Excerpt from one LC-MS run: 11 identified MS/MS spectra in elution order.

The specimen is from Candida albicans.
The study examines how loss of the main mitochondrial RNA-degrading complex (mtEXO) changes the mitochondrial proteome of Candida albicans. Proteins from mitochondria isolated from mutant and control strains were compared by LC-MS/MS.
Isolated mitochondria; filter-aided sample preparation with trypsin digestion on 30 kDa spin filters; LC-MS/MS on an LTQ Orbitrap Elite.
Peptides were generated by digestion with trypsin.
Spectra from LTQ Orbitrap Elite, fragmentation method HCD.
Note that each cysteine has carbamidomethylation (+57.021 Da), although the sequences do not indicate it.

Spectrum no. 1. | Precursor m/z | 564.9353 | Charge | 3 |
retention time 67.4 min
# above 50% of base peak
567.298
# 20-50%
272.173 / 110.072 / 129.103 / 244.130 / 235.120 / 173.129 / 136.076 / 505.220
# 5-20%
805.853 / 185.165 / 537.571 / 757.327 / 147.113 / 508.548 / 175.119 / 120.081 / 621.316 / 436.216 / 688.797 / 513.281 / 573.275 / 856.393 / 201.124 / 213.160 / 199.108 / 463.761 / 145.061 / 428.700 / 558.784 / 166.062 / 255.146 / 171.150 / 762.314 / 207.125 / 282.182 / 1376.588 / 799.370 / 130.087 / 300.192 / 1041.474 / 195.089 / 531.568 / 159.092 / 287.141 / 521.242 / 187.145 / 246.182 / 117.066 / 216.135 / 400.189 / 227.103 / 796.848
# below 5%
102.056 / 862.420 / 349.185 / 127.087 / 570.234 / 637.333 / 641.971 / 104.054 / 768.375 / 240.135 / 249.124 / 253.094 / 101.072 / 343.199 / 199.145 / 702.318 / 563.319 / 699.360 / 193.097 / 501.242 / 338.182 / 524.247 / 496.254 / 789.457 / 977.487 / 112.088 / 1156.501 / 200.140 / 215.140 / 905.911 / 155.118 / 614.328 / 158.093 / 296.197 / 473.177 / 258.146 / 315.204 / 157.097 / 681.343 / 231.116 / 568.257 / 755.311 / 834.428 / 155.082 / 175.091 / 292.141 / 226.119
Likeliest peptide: GSIASANSDEFINDPR [fairly high, 90%]
Monoisotopic mass: 1691.7751 Da | Matched intensity: 13% | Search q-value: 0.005 | Source protein: F1F0 ATP synthase subunit i (ATP18, A0A1D8PG50) | Order not fixed by the main ion series: G1-S2, A4-F11, N13-D14
Interpreted peaks: 175.119 y1+, 272.173 y2+, 501.242 y4+, 614.328 y5+, 145.061 b2+, 258.146 b3+, 158.093 y1-NH3+, 255.146 y2-NH3+, 240.135 b3-H2O+, 117.066 a2+, 102.056 imm(E), 112.088 imm(R-NH3), 120.081 imm(F)
Apparently also in the isolation window: SLHDAIMIVK (2+), giving 147.113 y1+, 201.124 b2+, 246.182 y2+, 338.182 b3+, 524.247 b5+, 637.333 b6+, 768.375 b7+, 789.457 y7+

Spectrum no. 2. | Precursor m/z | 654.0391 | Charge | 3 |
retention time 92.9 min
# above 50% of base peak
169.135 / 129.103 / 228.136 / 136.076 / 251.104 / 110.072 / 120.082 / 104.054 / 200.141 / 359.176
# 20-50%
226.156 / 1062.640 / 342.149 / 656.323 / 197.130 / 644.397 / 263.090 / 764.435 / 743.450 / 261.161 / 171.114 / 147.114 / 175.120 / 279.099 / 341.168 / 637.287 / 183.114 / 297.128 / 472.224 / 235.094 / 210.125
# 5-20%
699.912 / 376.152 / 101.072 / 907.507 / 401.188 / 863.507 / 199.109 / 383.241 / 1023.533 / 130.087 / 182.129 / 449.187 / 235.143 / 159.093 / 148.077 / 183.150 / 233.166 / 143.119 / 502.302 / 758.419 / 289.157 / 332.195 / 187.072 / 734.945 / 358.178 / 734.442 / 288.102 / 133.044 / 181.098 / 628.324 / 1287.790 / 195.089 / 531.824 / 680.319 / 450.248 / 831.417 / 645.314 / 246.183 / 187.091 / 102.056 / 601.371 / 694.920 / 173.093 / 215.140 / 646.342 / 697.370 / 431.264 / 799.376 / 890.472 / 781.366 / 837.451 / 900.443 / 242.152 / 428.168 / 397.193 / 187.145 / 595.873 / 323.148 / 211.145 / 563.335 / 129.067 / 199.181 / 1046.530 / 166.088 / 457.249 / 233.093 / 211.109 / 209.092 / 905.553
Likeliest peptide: DYPVPTPKPNELLIHVK [high, 99%]
Monoisotopic mass: 1959.0829 Da | Matched intensity: 29% | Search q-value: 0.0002 | Source protein: Alcohol dehydrogenase 1 (ADH1, P43067) | Order not fixed by the main ion series: D1-Y2, P9-I14
Interpreted peaks: 147.114 y1+, 246.183 y2+, 383.241 y3+, 1062.640 y9+, 531.824 y9++, 595.873 y10++, 1287.790 y11+, 644.397 y11++, 694.920 y12++, 743.450 y13++, 279.099 b2+, 376.152 b3+, 907.507 b16++, 129.103 y1-H2O+, 130.087 y1-NH3+, 734.442 y13-H2O++, 734.945 y13-NH3++, 251.104 a2+, 457.249 int. YPVP, 102.056 imm(E), 110.072 imm(H), 136.076 imm(Y)

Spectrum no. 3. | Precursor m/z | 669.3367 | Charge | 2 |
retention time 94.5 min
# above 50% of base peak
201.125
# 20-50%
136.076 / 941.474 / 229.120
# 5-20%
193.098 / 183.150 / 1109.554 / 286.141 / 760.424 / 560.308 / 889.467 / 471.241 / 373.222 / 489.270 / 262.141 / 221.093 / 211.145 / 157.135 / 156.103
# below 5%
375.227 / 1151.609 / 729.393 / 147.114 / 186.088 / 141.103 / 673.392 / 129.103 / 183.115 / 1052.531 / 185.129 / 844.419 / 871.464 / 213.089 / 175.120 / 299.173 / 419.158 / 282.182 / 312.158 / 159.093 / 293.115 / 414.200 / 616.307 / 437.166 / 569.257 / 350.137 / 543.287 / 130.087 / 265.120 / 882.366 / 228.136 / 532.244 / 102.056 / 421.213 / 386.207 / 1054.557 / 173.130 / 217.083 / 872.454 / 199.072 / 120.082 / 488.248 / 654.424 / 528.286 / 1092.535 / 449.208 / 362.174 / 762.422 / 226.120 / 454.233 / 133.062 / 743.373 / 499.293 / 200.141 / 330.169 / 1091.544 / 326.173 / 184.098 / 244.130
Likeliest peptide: DIGYESIANLDK [high, 99%]
Monoisotopic mass: 1336.6511 Da | Matched intensity: 68% | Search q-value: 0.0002 | Source protein: Succinate dehydrogenase [ubiquinone] flavoprotein subunit, mitochondrial (SDH12, Q5A1E8) | Order not fixed by the main ion series: D1-I2
Interpreted peaks: 147.114 y1+, 262.141 y2+, 375.227 y3+, 489.270 y4+, 560.308 y5+, 673.392 y6+, 760.424 y7+, 889.467 y8+, 1052.531 y9+, 1109.554 y10+, 229.120 b2+, 286.141 b3+, 449.208 b4+, 129.103 y1-H2O+, 130.087 y1-NH3+, 244.130 y2-H2O+, 871.464 y8-H2O+, 1091.544 y10-H2O+, 1092.535 y10-NH3+, 201.125 a2+, 421.213 a4+, 186.088 int. AN, 193.098 int. GY-CO, 199.072 int. ES-H2O, 200.141 int. NL-CO, 217.083 int. ES, 221.093 int. GY, 228.136 int. NL, 265.120 int. YE-CO, 293.115 int. YE, 299.173 int. IAN, 312.158 int. ESI-H2O, 330.169 int. ESI, 350.137 int. GYE, 386.207 int. SIAN, 414.200 int. ANLD, 437.166 int. GYES, 102.056 imm(E), 136.076 imm(Y)
Apparently also in the isolation window: AIPLPDLQDPTR (2+), giving 175.120 y1+, 185.129 b2+, 282.182 b3+, 373.222 y3+, 488.248 y4+, 616.307 y5+, 729.393 y6+, 844.419 y7+, 941.474 y8+, 1054.557 y9+, 1151.609 y10+

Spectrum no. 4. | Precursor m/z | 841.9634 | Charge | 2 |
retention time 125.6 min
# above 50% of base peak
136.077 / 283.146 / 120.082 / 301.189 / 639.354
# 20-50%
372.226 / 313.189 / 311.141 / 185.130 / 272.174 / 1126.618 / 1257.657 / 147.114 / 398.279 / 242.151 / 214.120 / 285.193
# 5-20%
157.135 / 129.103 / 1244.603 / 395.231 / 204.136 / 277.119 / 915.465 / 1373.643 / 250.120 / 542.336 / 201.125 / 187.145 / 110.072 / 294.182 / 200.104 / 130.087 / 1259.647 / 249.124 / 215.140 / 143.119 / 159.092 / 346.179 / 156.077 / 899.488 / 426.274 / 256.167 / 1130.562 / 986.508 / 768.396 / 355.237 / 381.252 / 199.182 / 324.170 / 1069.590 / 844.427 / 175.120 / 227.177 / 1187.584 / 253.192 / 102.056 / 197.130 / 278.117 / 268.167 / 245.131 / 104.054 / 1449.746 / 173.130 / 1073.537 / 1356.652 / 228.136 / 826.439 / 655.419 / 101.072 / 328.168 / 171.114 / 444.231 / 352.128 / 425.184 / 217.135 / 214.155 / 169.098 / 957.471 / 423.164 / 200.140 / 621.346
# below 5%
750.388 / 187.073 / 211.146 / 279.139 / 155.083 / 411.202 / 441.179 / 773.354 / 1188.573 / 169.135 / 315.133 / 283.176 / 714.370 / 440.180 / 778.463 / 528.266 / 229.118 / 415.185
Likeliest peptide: LAAGIMGGIDELGIAPGK [high, 99%]
Monoisotopic mass: 1681.9073 Da | Matched intensity: 35% | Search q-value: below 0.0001 | Source protein: rRNA 2'-O-methyltransferase fibrillarin (NOP1, Q5A0V9) | Order not fixed by the main ion series: L1-A2, G8-I9, D10-E11, G13-I14
Interpreted peaks: 147.114 y1+, 204.136 y2+, 301.189 y3+, 372.226 y4+, 542.336 y6+, 655.419 y7+, 899.488 y9+, 1069.590 y11+, 1126.618 y12+, 1257.657 y13+, 185.130 b2+, 256.167 b3+, 313.189 b4+, 426.274 b5+, 129.103 y1-H2O+, 130.087 y1-NH3+, 283.176 y3-H2O+, 157.135 a2+, 285.193 a4+, 398.279 a5+, 200.104 int. AAG, 228.136 int. GGI, 242.151 int. AGI, 355.237 int. LGIA, 415.185 int. GIDE, 102.056 imm(E), 104.054 imm(M)
Apparently also in the isolation window: YFEGGGSAFEPFTFK (2+), giving 294.182 y2+, 311.141 b2+, 395.231 y3+, 639.354 y5+, 768.396 y6+, 915.465 y7+, 986.508 y8+, 1073.537 y9+, 1130.562 y10+, 1187.584 y11+, 1244.603 y12+, 1373.643 y13+

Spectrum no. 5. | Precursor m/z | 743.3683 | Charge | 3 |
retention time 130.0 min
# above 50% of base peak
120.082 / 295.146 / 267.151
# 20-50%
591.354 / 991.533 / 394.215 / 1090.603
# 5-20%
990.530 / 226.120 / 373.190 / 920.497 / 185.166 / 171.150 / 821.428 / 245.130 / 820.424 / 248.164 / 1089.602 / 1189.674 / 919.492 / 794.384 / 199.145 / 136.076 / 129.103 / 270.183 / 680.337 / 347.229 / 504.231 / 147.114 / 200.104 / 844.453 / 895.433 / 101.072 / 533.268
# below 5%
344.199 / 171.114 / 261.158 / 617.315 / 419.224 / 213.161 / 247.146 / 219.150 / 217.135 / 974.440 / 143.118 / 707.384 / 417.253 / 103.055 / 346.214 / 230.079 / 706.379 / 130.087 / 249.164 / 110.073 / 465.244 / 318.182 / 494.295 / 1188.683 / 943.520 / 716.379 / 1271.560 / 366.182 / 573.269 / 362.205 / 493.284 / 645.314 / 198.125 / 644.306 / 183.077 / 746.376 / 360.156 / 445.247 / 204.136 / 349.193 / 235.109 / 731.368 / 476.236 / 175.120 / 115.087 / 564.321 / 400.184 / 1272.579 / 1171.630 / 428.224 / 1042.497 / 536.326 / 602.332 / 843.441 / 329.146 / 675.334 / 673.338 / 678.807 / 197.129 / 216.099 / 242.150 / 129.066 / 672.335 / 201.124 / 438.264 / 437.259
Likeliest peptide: VIPQFMLQGGDFTNFNGTGGK [high, 99%]
Monoisotopic mass: 2227.0732 Da | Matched intensity: 30% | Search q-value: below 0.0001 | Source protein: Peptidyl-prolyl cis-trans isomerase (CYP1, P22011) | Order not fixed by the main ion series: V1-I2, P3-Q4, F5-M6, L7-Q8, G9-D11
Interpreted peaks: 147.114 y1+, 204.136 y2+, 261.158 y3+, 362.205 y4+, 419.224 y5+, 533.268 y6+, 680.337 y7+, 794.384 y8+, 895.433 y9+, 1042.497 y10+, 1271.560 y13+, 213.161 b2+, 438.264 b4+, 716.379 b6+, 129.103 y1-H2O+, 130.087 y1-NH3+, 344.199 y4-H2O+, 185.166 a2+, 216.099 int. GTG, 230.079 int. GGD, 373.190 int. PQF, 504.231 int. PQFM, 617.315 int. PQFML, 101.072 imm(Q), 120.082 imm(F)
Apparently also in the isolation window: FFVVAVNDPFVTK (2+), giving 295.146 b2+, 347.229 y3+, 394.215 b3+, 493.284 b4+, 564.321 b5+, 591.354 y5+, 706.379 y6+, 820.424 y7+, 919.492 y8+, 990.530 y9+, 1089.602 y10+

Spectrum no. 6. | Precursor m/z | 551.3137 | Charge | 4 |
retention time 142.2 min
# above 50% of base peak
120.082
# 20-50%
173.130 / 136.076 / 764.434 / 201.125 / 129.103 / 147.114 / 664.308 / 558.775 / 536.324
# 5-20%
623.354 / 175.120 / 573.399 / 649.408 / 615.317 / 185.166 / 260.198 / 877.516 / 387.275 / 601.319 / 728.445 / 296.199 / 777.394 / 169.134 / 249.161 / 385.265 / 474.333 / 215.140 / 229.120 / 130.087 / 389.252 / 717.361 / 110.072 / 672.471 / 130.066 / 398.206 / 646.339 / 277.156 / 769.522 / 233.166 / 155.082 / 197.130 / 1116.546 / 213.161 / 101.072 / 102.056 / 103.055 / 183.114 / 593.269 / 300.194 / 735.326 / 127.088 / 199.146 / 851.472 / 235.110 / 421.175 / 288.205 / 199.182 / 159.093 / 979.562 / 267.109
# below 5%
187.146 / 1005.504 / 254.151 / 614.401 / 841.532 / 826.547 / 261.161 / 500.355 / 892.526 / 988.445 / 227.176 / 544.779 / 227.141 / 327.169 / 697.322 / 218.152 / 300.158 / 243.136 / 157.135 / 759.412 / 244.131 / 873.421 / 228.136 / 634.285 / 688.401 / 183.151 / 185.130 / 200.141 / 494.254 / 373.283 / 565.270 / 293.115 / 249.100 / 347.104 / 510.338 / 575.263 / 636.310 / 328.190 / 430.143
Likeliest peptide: KDMDIVREEIFGPVVTLIK [high, 99%]
Monoisotopic mass: 2201.2130 Da | Matched intensity: 35% | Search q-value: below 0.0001 | Source protein: Aldehyde dehydrogenase (NAD(P)(+)) (ALD5, A0A1D8PGT5) | Order not fixed by the main ion series: K1-D2, M3-E8
Interpreted peaks: 147.114 y1+, 260.198 y2+, 373.283 y3+, 187.146 y3++, 474.333 y4+, 573.399 y5+, 672.471 y6+, 769.522 y7+, 385.265 y7++, 826.547 y8+, 244.131 b2+, 494.254 b8++, 1116.546 b9+, 558.775 b9++, 615.317 b10++, 717.361 b12++, 129.103 y1-H2O+, 130.087 y1-NH3+, 254.151 int. GPV, 296.199 int. PVV, 300.194 int. VVT, 328.190 int. DIV, 102.056 imm(E), 120.082 imm(F)
Apparently also in the isolation window: IYYEQILNNIVIR (3+), giving 175.120 y1+, 277.156 b2+, 288.205 y2+, 387.275 y3+, 500.355 y4+, 614.401 y5+, 697.322 b5+, 728.445 y6+, 841.532 y7+

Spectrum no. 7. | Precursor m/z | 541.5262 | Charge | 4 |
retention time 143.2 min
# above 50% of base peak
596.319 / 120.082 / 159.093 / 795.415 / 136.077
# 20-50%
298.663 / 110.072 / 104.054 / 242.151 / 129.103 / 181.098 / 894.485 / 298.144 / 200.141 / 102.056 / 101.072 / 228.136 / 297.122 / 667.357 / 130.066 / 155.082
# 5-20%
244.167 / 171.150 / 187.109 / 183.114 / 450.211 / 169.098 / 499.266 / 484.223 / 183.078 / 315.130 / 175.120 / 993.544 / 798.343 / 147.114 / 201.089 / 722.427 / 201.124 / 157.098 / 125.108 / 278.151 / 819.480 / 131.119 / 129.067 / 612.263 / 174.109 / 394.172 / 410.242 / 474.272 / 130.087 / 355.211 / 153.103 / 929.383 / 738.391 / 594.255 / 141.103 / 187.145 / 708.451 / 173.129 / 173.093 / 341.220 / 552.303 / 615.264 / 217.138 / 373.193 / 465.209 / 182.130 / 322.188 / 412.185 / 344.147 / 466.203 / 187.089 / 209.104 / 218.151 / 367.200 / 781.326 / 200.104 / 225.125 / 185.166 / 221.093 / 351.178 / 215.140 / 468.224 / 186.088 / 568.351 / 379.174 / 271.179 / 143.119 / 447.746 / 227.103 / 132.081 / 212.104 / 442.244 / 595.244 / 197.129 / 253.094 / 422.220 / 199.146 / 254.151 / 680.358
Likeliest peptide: EANPAEWMLQVVGAAPGSHAK [high, 99%]
Monoisotopic mass: 2162.0579 Da | Matched intensity: 67% | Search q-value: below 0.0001 | Order not fixed by the main ion series: E1-A2, A5-E6, L9-Q10
Interpreted peaks: 147.114 y1+, 218.151 y2+, 355.211 y3+, 442.244 y4+, 499.266 y5+, 596.319 y6+, 298.663 y6++, 667.357 y7+, 738.391 y8+, 795.415 y9+, 894.485 y10+, 447.746 y10++, 993.544 y11+, 201.089 b2+, 315.130 b3+, 412.185 b4+, 612.263 b6+, 798.343 b7+, 929.383 b8+, 129.103 y1-H2O+, 130.087 y1-NH3+, 200.141 y2-H2O+, 201.124 y2-NH3+, 552.303 y12-H2O++, 183.078 b2-H2O+, 297.122 b3-H2O+, 394.172 b4-H2O+, 465.209 b5-H2O+, 466.203 b5-NH3+, 594.255 b6-H2O+, 595.244 b6-NH3+, 781.326 b7-NH3+, 102.056 a1+, 173.093 a2+, 129.067 int. GA, 141.103 int. PA-CO, 155.082 int. PG, 157.098 int. VG, 169.098 int. PA, 171.150 int. VV-CO, 186.088 int. AN, 199.146 int. VV, 200.104 int. GAA, 209.104 int. HA, 212.104 int. NP, 228.136 int. QV, 242.151 int. LQ, 298.144 int. PAE, 341.220 int. LQV, 373.193 int. MLQ, 379.174 int. PGSH, 450.211 int. PGSHA, 484.223 int. PAEW, 615.264 int. PAEWM, 101.072 imm(Q), 104.054 imm(M), 110.072 imm(H), 159.093 imm(W)

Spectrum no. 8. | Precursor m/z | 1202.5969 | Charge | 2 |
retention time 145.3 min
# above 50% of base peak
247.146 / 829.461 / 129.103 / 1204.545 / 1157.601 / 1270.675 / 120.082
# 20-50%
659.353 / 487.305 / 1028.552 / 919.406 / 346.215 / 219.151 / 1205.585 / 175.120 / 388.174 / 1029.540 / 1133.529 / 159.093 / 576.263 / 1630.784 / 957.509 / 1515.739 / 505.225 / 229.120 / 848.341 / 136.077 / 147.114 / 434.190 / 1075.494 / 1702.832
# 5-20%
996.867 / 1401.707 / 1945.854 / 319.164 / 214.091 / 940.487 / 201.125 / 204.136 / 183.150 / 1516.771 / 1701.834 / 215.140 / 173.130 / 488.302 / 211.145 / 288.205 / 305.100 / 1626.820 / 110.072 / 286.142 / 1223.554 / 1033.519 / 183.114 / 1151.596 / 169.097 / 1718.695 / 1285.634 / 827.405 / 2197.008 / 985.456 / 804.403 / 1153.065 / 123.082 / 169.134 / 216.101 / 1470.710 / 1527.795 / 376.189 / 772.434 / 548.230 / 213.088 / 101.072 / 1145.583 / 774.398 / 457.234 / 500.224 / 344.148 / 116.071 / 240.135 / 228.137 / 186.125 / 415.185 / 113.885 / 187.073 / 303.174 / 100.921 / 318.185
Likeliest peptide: VFVLDEADNMLEAQGLGDQAIR [high, 99%]
Monoisotopic mass: 2403.1740 Da | Matched intensity: 47% | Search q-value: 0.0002 | Source protein: ATP-dependent RNA helicase DBP5 (DBP5, Q5AJD0) | Order not fixed by the main ion series: D5-E6, G17-D18, Q19-A20
Interpreted peaks: 175.120 y1+, 288.205 y2+, 487.305 y4+, 659.353 y6+, 772.434 y7+, 829.461 y8+, 957.509 y9+, 1028.552 y10+, 1157.601 y11+, 1270.675 y12+, 1401.707 y13+, 1515.739 y14+, 1630.784 y15+, 1701.834 y16+, 1945.854 y18+, 1153.065 y21++, 247.146 b2+, 346.215 b3+, 774.398 b7+, 940.487 y9-NH3+, 985.456 b9-H2O+, 219.151 a2+, 187.073 int. AD, 201.125 int. LD-CO, 228.137 int. GLG, 229.120 int. LD, 286.142 int. LGD, 457.234 int. VLDE, 101.072 imm(Q), 120.082 imm(F), 1702.832 y16+ isotope

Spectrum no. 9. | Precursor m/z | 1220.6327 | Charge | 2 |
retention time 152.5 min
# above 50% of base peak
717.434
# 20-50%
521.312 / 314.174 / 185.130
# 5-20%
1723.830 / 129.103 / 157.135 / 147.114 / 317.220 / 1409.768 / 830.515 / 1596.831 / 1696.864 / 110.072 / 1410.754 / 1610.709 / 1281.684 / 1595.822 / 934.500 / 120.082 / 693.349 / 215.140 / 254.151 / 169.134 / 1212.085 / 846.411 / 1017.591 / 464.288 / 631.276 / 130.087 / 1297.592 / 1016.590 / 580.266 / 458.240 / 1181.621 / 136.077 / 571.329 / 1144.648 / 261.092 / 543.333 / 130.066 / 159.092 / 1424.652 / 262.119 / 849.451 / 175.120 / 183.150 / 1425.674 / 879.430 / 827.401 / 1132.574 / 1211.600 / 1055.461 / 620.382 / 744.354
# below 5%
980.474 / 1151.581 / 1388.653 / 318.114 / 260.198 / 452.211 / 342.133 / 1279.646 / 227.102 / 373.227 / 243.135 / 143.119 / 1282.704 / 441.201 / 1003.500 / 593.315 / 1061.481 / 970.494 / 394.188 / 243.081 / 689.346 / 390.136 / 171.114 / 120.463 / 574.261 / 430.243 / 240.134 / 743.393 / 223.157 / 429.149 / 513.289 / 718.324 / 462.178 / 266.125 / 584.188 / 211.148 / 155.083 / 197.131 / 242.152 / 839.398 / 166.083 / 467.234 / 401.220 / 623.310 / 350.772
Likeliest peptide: AIEMEGLTWGAHQWIPVGFGIK [high, 99%]
Monoisotopic mass: 2439.2409 Da | Matched intensity: 65% | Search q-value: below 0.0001 | Source protein: Translation elongation factor 1 subunit beta (EFB1, A0A1D8PM35) | Order not fixed by the main ion series: A1-I2, M4-E5, G10-H12
Interpreted peaks: 147.114 y1+, 260.198 y2+, 317.220 y3+, 464.288 y4+, 521.312 y5+, 620.382 y6+, 717.434 y7+, 830.515 y8+, 1016.590 y9+, 1144.648 y10+, 1409.768 y13+, 1595.822 y14+, 1696.864 y15+, 185.130 b2+, 314.174 b3+, 574.261 b5+, 631.276 b6+, 744.354 b7+, 1424.652 b13+, 1723.830 b15+, 129.103 y1-H2O+, 130.087 y1-NH3+, 827.401 b8-H2O+, 980.474 b18-NH3++, 157.135 a2+, 1211.600 prec-H2O++, 143.119 int. GL-CO, 169.134 int. PV-CO, 171.114 int. GL, 197.131 int. PV, 215.140 int. LT, 243.081 int. EM-H2O, 243.135 int. IE, 254.151 int. PVG, 261.092 int. EM, 262.119 int. GFG, 266.125 int. HQ, 318.114 int. MEG, 390.136 int. EME, 401.220 int. LTW, 458.240 int. GLTW, 571.329 int. PVGFGI, 110.072 imm(H), 120.082 imm(F), 159.092 imm(W), 1017.591 y9+ isotope, 1596.831 y14+ isotope

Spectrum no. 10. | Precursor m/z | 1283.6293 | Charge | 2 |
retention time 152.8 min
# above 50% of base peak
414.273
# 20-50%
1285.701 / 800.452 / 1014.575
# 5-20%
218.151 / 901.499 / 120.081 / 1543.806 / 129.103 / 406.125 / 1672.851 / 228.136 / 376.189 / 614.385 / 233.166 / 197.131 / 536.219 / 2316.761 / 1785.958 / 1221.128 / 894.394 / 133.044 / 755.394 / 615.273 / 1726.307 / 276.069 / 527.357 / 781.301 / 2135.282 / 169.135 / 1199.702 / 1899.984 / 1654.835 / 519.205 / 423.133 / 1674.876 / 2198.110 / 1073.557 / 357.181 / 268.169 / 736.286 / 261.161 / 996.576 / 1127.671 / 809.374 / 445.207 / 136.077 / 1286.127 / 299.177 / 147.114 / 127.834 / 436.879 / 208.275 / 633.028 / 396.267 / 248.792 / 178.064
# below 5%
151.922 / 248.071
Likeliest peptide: LFDCMNLETDEALLTGESLPVAK [high, 99%]
Monoisotopic mass: 2565.2342 Da | Matched intensity: 68% | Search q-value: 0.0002 | Order not fixed by the main ion series: L1-F2, T9-A12, G16-E17, P20-V21
Interpreted peaks: 147.114 y1+, 218.151 y2+, 414.273 y4+, 527.357 y5+, 614.385 y6+, 800.452 y8+, 901.499 y9+, 1014.575 y10+, 1127.671 y11+, 1543.806 y15+, 1672.851 y16+, 1785.958 y17+, 1899.984 y18+, 261.161 b2+, 376.189 b3+, 536.219 b4+, 781.301 b6+, 894.394 b7+, 129.103 y1-H2O+, 996.576 y10-H2O+, 1654.835 y16-H2O+, 233.166 a2+, 169.135 int. PV-CO, 197.131 int. PV, 228.136 int. NL, 268.169 int. PVA, 357.181 int. NLE, 406.125 int. CMN, 423.133 int. FDC, 519.205 int. CMNL, 120.081 imm(F), 133.044 imm(C(cam))

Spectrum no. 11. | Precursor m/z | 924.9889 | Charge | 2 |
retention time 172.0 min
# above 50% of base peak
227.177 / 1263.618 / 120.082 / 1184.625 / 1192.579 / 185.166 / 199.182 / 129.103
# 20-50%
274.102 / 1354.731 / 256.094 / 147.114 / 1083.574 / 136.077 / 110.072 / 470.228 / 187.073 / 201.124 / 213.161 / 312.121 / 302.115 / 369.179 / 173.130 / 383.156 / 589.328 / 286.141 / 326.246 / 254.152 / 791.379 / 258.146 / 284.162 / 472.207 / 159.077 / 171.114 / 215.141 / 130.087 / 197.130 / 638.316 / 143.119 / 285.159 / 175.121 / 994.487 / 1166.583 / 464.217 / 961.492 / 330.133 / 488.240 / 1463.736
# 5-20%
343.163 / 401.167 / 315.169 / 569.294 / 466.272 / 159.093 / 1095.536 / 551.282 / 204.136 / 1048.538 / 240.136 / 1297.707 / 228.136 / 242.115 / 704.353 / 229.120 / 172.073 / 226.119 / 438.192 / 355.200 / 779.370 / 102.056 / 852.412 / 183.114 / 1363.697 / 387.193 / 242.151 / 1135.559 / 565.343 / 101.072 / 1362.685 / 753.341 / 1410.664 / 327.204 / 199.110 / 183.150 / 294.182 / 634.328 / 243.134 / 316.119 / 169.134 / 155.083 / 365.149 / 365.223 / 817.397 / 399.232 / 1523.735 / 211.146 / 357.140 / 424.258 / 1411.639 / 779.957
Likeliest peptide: ILVLDEATAAVDFQTDK [high, 99%]
Monoisotopic mass: 1847.9517 Da | Matched intensity: 21% | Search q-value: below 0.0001 | Source protein: Multiple drug resistance-associated protein-like transporter 1 (MLT1, Q5A762) | Order not fixed by the main ion series: D5-E6, F13-D16
Interpreted peaks: 147.114 y1+, 638.316 y5+, 753.341 y6+, 852.412 y7+, 994.487 y9+, 1095.536 y10+, 1166.583 y11+, 1410.664 y13+, 1523.735 y14+, 227.177 b2+, 326.246 b3+, 129.103 y1-H2O+, 130.087 y1-NH3+, 199.182 a2+, 101.072 imm(Q), 102.056 imm(E), 120.082 imm(F)